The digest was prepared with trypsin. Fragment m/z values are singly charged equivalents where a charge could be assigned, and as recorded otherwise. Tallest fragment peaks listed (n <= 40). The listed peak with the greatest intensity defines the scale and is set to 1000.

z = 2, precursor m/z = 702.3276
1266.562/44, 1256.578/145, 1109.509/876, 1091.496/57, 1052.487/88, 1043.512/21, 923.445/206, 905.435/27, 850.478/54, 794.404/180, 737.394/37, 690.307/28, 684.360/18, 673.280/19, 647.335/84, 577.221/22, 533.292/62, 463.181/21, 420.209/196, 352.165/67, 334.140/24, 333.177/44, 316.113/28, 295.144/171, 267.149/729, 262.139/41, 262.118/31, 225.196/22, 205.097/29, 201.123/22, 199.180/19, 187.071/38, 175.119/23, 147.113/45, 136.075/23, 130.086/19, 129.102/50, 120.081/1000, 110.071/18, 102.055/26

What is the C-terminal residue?
Residue: lysine (K).

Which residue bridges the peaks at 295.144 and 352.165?
It works out to 57.021, which fits glycine (G) (residue mass 57.021).

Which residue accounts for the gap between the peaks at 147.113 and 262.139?
The observed gap, 115.026, agrees with the residue mass of aspartate (D), 115.027.

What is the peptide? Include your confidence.
FFGEEFNISADK
Probability: 99%
Next best: none in contention

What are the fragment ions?
102.055 → Imm-E
120.081 → Imm-F
129.102 → y1-H2O
130.086 → y1-NH3
147.113 → y1
187.071 → GE internal
201.123 → IS internal
205.097 → FG internal
262.118 → FN internal
262.139 → y2
267.149 → a2
295.144 → b2
316.113 → GEE internal
333.177 → y3
334.140 → FGE internal
352.165 → b3
420.209 → y4
463.181 → FGEE internal
533.292 → y5
647.335 → y6
794.404 → y7
905.435 → y8-H2O
923.445 → y8
1052.487 → y9
1091.496 → y10-H2O
1109.509 → y10
1256.578 → y11

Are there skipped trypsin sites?
None present.

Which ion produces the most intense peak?
m/z: 120.081 | Ion: Imm-F | Description: the immonium ion of phenylalanine

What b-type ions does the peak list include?
b2 and b3.